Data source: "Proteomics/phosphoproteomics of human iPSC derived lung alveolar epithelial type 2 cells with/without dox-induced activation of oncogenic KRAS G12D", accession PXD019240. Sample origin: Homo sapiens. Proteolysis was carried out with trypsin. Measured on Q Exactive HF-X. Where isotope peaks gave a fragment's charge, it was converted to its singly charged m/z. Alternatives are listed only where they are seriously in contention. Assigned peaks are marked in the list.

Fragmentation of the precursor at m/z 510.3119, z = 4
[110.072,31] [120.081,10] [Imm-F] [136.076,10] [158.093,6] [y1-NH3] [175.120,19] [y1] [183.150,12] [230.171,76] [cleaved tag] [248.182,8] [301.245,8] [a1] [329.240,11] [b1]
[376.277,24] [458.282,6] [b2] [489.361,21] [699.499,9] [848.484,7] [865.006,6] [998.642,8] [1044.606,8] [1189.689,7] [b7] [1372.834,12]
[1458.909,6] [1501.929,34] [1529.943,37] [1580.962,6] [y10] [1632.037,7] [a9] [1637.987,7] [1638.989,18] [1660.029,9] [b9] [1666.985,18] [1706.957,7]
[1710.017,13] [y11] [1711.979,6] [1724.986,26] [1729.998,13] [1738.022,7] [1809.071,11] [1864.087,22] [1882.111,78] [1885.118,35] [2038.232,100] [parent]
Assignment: (tmt)-VESAK(tmt)ESLK(tmt)FGR, 90%
Modified residues: a TMT 6/10/11-plex tag on the N-terminus, a TMT 6/10/11-plex tag on K5 and a TMT 6/10/11-plex tag on K9
Formula: C83[13C]12H159N20[15N]3O25
Monoisotopic mass: 2037.2191 Da
Error: -0.3 ppm
Intensity explained: 37%
Cleavages seen: 5 of 11
Precursor neutral mass: 2037.218 Da
Residues the ladder does not order: S3-S7, L8-K9, F10-G11